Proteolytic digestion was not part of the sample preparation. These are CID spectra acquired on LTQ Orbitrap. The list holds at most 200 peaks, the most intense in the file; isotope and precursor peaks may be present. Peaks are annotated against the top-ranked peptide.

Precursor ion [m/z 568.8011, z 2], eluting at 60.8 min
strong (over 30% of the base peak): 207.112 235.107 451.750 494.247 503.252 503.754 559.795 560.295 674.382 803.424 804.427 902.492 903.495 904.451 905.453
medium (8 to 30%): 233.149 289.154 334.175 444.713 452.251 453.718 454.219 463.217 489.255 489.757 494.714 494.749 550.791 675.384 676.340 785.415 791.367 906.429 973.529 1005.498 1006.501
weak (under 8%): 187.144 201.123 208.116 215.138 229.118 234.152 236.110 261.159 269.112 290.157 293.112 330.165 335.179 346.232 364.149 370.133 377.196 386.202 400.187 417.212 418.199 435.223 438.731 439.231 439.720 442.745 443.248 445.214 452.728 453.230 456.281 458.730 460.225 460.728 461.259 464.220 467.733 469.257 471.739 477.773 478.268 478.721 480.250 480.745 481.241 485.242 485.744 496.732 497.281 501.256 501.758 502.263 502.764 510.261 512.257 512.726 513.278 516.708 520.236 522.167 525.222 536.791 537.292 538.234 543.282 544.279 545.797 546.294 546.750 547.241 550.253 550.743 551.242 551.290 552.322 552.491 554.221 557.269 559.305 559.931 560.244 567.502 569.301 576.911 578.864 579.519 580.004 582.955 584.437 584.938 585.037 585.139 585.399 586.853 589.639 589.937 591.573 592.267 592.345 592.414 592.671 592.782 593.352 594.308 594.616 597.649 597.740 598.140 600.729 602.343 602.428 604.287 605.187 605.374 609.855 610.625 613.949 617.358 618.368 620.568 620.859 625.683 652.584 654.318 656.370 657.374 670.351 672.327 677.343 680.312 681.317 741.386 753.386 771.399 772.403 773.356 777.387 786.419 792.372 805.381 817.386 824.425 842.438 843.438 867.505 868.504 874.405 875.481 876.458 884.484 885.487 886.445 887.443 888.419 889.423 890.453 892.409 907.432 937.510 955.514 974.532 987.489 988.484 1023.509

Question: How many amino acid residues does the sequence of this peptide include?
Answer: It has 10 residues.

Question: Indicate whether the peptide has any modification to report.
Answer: No reportable modification.

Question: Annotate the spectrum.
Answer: 201.123 = VE-CO internal | 207.112 = a2 | 208.116 = a2 iso1 | 215.138 = y2-H2O | 229.118 = VE internal | 233.149 = y2 | 234.152 = y2 iso1 | 235.107 = b2 | 236.110 = b2 iso1 | 330.165 = DLT internal | 334.175 = b3 | 335.179 = b3 iso1 | 346.232 = y3 | 435.223 = a4 | 442.745 = y8-H2O++ | 443.248 = y4-H2O | 451.750 = y8++ | 452.251 = y8++ iso1 | 452.728 = b8++ | 453.230 = b8++ iso1 | 461.259 = y4 | 463.217 = b4 | 464.220 = b4 iso1 | 478.268 = y9-H2O++ | 494.247 = b9-H2O++ | 494.749 = b9-H2O++ iso1 | 503.252 = b9++ | 503.754 = b9++ iso1 | 520.236 = b5 | 559.795 = prec-H2O++ | 560.295 = prec-H2O++ iso1 | 617.358 = y5 | 656.370 = y6-H2O | 657.374 = y6-H2O iso1 | 674.382 = y6 | 675.384 = y6 iso1 | 676.340 = b6 | 677.343 = b6 iso1 | 773.356 = b7-H2O | 785.415 = y7-H2O | 786.419 = y7-H2O iso1 | 791.367 = b7 | 792.372 = b7 iso1 | 803.424 = y7 | 804.427 = y7 iso1 | 876.458 = a8 | 884.484 = y8-H2O | 885.487 = y8-H2O iso1 | 886.445 = b8-H2O | 887.443 = b8-H2O iso1 | 902.492 = y8 | 903.495 = y8 iso1 | 904.451 = b8 | 905.453 = b8 iso1 | 955.514 = y9-H2O | 973.529 = y9 | 974.532 = y9 iso1 | 987.489 = b9-H2O | 988.484 = b9-H2O iso1 | 1005.498 = b9 | 1006.501 = b9 iso1

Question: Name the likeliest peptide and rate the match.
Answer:
- YAVEGRDLTL (99%)

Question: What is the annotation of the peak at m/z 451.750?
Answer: The ion at m/z 451.750 is y8++, corresponding to the last 8 residues (VEGRDLTL), charge 2+.